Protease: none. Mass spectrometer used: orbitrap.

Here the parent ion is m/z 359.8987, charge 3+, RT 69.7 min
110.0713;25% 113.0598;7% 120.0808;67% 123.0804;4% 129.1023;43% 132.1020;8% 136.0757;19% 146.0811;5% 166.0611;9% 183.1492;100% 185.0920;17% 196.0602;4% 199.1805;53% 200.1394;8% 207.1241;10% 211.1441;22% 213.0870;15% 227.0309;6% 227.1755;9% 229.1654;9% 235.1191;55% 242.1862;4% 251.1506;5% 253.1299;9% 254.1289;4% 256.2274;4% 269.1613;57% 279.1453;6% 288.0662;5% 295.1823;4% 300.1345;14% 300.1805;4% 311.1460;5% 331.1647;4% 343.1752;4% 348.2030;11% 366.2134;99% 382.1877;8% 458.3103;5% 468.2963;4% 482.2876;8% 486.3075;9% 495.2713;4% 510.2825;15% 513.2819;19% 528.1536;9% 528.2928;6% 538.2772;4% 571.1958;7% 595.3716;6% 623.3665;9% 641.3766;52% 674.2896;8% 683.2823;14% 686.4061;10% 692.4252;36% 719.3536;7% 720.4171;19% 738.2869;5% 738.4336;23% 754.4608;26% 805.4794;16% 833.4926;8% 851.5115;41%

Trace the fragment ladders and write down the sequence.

The precursor ion (m/z 359.8987, charge 3+) has a neutral mass of 1076.674 Da.

y series, C-terminal end first, starting from the mass of water plus a proton (19.018):
y1 132.1020: +113.0842 = L/I
y2 269.1613: +137.0593 = H
y3 366.2134: +97.0521 = P
y4 513.2819: +147.0685 = F
y5 641.3766: +128.0947 = K
y6 754.4608: +113.0842 = L/I
y7 851.5115: +97.0507 = P
MH+ minus the last y ion: 226.17 = possibly L/I + L/I

Partial sequence: (226.17 Da)PLKFPHL. Any L could be I.

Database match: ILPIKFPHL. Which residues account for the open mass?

- IL: calculated 226.168, observed 226.17
Its calculated mass is 1076.675 Da, and the precursor gives 1076.674.

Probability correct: 99%
Identified fragments:
m/z 132.1020: y1
m/z 269.1613: y2
m/z 366.2134: y3
m/z 513.2819: y4
m/z 641.3766: y5
m/z 754.4608: y6
m/z 851.5115: y7
m/z 227.1755: b2
m/z 251.1506: y2-H2O
m/z 348.2030: y3-H2O
m/z 495.2713: y4-H2O
m/z 199.1805: a2
m/z 183.1492: internal-LP-CO
m/z 207.1241: internal-PH-CO
m/z 211.1441: internal-LP
m/z 235.1191: internal-PH
m/z 242.1862: internal-IK
m/z 382.1877: internal-FPH
m/z 486.3075: internal-PIKF
m/z 510.2825: internal-KFPH
m/z 720.4171: internal-PIKFPH
m/z 110.0713: imm H
m/z 120.0808: imm F